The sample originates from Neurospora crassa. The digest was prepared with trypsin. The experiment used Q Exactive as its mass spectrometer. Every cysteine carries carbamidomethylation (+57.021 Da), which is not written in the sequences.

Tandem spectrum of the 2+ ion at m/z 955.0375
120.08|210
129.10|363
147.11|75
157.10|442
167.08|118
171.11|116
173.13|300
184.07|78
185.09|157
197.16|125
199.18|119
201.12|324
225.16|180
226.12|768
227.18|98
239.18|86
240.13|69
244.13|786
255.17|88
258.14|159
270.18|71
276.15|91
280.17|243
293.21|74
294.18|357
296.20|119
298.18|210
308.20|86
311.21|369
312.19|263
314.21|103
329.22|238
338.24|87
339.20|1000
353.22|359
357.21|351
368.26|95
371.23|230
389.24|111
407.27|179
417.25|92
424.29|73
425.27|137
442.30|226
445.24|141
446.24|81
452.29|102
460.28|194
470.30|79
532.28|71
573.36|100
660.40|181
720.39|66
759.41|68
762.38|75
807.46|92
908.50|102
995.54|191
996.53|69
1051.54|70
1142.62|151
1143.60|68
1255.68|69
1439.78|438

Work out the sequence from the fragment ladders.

The precursor m/z of 955.0375 at charge 2+ translates to a neutral mass of 1908.060 Da.

y ions read from the C-terminal end; the starting point is water plus a proton (19.018):
y1 147.11: +128.09 = K
y2 276.15: +129.04 = E
y3 389.24: +113.09 = L/I
y4 460.28: +71.04 = A
y5 573.36: +113.08 = L/I
y6 660.40: +87.04 = S
y7 807.46: +147.06 = F
y8 908.50: +101.04 = T
y9 995.54: +87.04 = S
y10 1142.62: +147.08 = F
y 1439.78: +297.16 = a stretch that the mass alone does not identify
How far from the last y ion to MH+? 469.29 = a stretch that the mass alone does not identify

b ladder from the N-terminus, baseline proton = 1.007:
b 157.10: +156.09 = a gap that fits R, or G + V (order open)
b 244.13: +87.03 = S
b 357.21: +113.08 = L/I
b 470.30: +113.09 = L/I

Together the steps give (156.09 Da)SLL(297.16 Da)FSTFSLALEK, with each open stretch written as its mass. L stands for leucine or isoleucine, which have the same mass.

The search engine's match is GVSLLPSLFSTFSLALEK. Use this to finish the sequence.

Gap 156.09 -> GV (156.090)
Gap 297.16 -> PSL (297.169)
Its calculated mass is 1908.061 Da, and the precursor gives 1908.060.

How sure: 99%
Labelled peaks: 120.08 F immonium, 129.10 a(2), 147.11 y(1), 157.10 b(2), 167.08 internal PS-H2O, 173.13 internal SL-CO, 185.09 internal PS, 199.18 internal LL-CO, 201.12 internal SL, 226.12 b(3)-H2O, 227.18 internal LL, 244.13 b(3), 258.14 y(2)-H2O, 276.15 y(2), 280.17 internal LPS-H2O, 296.20 internal SLL-H2O, 298.18 internal LPS, 314.21 internal SLL, 329.22 a(4), 339.20 b(4)-H2O, 357.21 b(4), 371.23 y(3)-H2O, 389.24 y(3), 442.30 a(5), 445.24 internal PSLF, 452.29 b(5)-H2O, 460.28 y(4), 470.30 b(5), 532.28 internal PSLFS, 573.36 y(5), 660.40 y(6), 720.39 y(13)++, 807.46 y(7), 908.50 y(8), 995.54 y(9), 1142.62 y(10), 1255.68 y(11), 1439.78 y(13)